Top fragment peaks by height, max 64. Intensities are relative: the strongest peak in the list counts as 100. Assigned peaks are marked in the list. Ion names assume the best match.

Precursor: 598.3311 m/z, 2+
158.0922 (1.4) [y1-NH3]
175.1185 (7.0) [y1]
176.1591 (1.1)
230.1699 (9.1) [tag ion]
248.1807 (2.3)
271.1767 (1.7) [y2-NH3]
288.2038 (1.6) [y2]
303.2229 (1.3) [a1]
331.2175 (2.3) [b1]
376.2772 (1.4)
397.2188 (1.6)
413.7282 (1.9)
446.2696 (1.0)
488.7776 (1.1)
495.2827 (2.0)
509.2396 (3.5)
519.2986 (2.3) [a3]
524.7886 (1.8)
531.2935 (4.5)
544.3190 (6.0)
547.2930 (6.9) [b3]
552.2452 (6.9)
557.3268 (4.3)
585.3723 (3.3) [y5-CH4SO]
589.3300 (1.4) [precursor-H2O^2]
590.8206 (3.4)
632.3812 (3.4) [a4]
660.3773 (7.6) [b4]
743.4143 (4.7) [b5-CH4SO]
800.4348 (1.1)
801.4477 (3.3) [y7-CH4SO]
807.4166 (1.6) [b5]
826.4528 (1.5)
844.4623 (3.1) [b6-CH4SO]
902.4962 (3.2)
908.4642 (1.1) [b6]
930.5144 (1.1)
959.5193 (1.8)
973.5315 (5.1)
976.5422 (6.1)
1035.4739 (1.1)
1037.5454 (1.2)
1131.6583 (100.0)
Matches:
1. [+229.1629]-TSELM[+15.9949]TLR: confident
PTMs: a TMT 6/10/11-plex tag on the N-terminus and oxidation on M5
Formula: C47[13C]4H91N12[15N]O17S
Calculated mass: 1194.6481 Da
Precursor error: -0.4 ppm
Observed mass: 1194.648 Da
Order taken from the database: S2-E3

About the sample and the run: Organism: Canis lupus familiaris. Time-resolved APEX2 proximity proteomics of ZO-1 in MDCK-II cells after a calcium switch, to follow how tight junction composition changes during belt assembly. Samples are compared with the calcium-depleted state (time zero) using TMT10plex labelling. Experimental condition: strain: MDCK-II. Protein digestion was performed with trypsin. Acquisition was done on Orbitrap Fusion Lumos.